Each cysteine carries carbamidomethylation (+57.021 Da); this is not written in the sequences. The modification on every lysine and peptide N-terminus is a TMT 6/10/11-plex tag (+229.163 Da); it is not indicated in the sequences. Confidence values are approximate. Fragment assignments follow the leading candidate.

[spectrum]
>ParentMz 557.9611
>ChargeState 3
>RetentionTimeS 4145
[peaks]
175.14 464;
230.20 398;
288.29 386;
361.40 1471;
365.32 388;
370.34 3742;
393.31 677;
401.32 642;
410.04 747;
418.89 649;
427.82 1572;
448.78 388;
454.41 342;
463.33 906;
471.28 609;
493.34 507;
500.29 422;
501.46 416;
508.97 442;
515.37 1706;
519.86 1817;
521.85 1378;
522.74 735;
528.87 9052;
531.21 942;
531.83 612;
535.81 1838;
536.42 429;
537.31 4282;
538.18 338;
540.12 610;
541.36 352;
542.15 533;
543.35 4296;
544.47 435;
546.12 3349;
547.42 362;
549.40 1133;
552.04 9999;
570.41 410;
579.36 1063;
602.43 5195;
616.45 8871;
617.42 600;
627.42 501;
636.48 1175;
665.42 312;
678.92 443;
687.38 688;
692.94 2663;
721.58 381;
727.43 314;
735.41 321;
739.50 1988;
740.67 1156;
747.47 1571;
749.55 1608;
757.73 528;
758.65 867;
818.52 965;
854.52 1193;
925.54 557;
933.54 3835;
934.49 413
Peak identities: y1 (175.14) | y2 (288.29) | y6-H2O(2+) (361.40) | y6(2+) (370.34) | y3 (401.32) | y7(2+) (427.82) | y8(2+) (463.33) | y4 (515.37) | y9-H2O(2+) (519.86) | y9(2+) (528.87) | b8(2+) (535.81) | p-H2O(3+) (552.04) | b9(2+) (579.36) | y5 (602.43) | b4 (616.45) | b4 iso1 (617.42) | b10(2+) (636.48) | y12(2+) (665.42) | b11(2+) (692.94) | y6 (739.50) | y6 iso1 (740.67) | b5 (747.47) | b12(2+) (749.55) | b6 (818.52) | y7 (854.52) | y8 (925.54) | b7 (933.54) | b7 iso1 (934.49)
Best match: LSADMADHSNLIR
Confidence in the match: secure, 99%
Calculated monoisotopic mass: 1670.8613 Da
Precursor error: +0.1 ppm
Bonds covered: 10 of 12
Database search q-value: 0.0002
Protein: BBSome complex member BBS2 (BBS2, Q9BXC9)
Protein positions: 610-622
Taxon: Homo sapiens

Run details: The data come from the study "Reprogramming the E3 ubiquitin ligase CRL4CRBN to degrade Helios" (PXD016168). The sample material stems from Homo sapiens. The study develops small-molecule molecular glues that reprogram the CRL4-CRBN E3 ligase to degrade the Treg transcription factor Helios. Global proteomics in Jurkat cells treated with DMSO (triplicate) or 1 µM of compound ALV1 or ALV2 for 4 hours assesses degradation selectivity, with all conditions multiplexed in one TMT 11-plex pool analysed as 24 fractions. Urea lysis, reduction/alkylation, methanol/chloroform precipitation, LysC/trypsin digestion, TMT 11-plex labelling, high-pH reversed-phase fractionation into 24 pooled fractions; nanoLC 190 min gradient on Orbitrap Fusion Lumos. Recorded for this sample: run type: fraction series; strain: Jurkat; material: cells; health: T-cell acute lymphoblastic leukemia cell line; time: 4 hours; tmt channels: vehicle (DMSO) x3, ALV1 1 µM, ALV2 1 µM; fraction: 18. The proteins were cleaved with trypsin. Instrument = Orbitrap Fusion Lumos; fragmentation = CID. The fragment scans are low resolution (about ±0.5 m/z).